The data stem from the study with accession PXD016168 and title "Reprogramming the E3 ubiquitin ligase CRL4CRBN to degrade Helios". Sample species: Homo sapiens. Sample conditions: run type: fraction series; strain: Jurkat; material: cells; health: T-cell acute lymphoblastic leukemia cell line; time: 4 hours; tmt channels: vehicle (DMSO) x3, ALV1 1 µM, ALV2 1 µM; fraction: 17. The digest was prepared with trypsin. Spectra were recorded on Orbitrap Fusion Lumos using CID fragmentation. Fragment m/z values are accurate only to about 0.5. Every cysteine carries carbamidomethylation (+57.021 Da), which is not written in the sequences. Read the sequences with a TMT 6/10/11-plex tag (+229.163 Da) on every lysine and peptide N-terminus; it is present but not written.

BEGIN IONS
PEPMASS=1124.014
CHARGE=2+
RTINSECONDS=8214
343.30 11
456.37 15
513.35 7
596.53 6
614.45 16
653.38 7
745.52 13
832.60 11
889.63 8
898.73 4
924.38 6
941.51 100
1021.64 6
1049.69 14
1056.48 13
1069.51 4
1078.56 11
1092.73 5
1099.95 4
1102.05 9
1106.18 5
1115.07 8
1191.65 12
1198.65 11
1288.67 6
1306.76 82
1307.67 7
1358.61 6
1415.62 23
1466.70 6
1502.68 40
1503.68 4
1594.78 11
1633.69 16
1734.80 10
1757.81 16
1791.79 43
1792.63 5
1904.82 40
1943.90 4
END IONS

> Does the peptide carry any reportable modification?
No reportable modification.

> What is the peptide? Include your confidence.
LLGTMSGCAADCQYWER (prob. 99%)

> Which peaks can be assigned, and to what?
343.30  b1
456.37  b2
513.35  b3
596.53  b4-18
614.45  b4
653.38  y4
745.52  b5
832.60  b6
889.63  b7
924.38  y6-17
941.51  y6
1021.64  a8
1049.69  b8
1056.48  y7
1092.73  a9
1115.07  prec-18(2+)
1191.65  b10
1198.65  y9
1288.67  b11-18
1306.76  b11
1307.67  b11 13C
1358.61  y10
1415.62  y11
1466.70  b12
1502.68  y12
1503.68  y12 13C
1594.78  b13
1633.69  y13
1734.80  y14
1757.81  b14
1791.79  y15
1792.63  y15 13C
1904.82  y16
1943.90  b15